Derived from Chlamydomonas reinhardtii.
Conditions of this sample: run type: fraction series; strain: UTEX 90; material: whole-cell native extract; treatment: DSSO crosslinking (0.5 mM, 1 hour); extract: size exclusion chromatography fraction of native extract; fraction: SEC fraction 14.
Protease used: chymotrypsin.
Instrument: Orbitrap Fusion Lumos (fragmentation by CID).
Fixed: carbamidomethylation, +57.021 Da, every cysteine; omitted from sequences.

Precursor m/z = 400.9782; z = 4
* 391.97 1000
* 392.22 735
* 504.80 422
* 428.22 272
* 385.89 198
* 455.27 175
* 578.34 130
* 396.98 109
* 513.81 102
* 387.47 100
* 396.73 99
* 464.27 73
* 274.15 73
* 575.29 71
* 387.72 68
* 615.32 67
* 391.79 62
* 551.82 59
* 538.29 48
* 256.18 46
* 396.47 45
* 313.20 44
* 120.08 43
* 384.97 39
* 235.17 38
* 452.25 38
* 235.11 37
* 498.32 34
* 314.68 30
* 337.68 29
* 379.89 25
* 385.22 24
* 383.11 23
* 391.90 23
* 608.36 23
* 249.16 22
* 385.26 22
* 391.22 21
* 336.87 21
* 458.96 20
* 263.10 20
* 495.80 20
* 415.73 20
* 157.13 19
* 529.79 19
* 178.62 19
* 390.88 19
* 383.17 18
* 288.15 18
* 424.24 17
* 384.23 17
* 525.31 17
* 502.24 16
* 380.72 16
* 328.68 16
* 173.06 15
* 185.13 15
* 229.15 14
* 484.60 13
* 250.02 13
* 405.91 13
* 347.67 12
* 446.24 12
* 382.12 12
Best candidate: RVGDFVRLDGTRPL (confidence 99%)
Mods: none; Elemental formula: C70H117N23O20; Mass error: -0.5 ppm; Cleavages seen: 9 of 13; Neutral mass: 1599.884 Da; Residues the ladder does not order: R1-V2, L8-D9, G10-T11, P13-L14
Annotation:
b2-17^2: 120.08
y2: 229.15
b2: 256.18
b5^2: 288.15
b3: 313.20
b6-18^2: 328.68
b6^2: 337.68
y3: 385.26
y10^3: 391.90
prec-18^4: 396.47
prec-17^4: 396.73
prec-17^4 13C: 396.98
b7^2: 415.73
b4: 428.22
y8-18^2: 455.27
y8^2: 464.27
y9-18^2: 504.80
y9^2: 513.81
y5-18: 525.31
b9^2: 529.79
b5: 575.29
y10-18^2: 578.34